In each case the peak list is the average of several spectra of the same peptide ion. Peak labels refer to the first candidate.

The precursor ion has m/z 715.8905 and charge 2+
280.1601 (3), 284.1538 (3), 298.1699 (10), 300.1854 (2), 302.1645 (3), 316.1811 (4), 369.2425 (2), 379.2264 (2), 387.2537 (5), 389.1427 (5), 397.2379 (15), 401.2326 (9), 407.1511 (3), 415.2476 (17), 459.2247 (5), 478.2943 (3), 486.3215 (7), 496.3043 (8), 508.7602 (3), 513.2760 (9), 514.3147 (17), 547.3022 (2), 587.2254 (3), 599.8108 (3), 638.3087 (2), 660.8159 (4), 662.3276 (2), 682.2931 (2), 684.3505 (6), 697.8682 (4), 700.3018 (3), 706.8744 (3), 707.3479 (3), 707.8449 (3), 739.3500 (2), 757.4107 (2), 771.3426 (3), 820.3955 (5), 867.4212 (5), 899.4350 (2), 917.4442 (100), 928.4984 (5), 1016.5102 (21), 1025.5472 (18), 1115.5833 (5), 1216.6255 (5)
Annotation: {"y9": 917.44, "y10": 1016.51, "b5": 514.31, "b4": 415.25, "b4-H2O": 397.24, "b3-H2O": 298.17, "y4-NH3": 401.23, "b5-H2O": 496.30, "a5": 486.32, "y12": 1216.63, "y8": 820.40, "a4": 387.25, "y11": 1115.58, "y9^2": 459.22, "b3": 316.18, "internal-TTV": 302.16, "y10^2": 508.76, "precursor-H2O^2": 706.87, "internal-PGTDES": 587.23, "internal-TTV-H2O": 284.15, "y12-H2O^2": 599.81, "internal-TVV": 300.19, "y9-H2O": 899.44, "y5": 547.30, "y6": 662.33}
Matches:
  ITTVVPGTDESIAK 99%
Modified residues: none | Monoisotopic mass: 1429.7664 Da | Share of listed intensity explained: 74% | Bonds covered: 7 of 13 | Order not fixed by the main ion series: I1-T2, G7-T8, E10-K14

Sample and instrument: Source organism: Zea mays. Fragmentation technique: CID.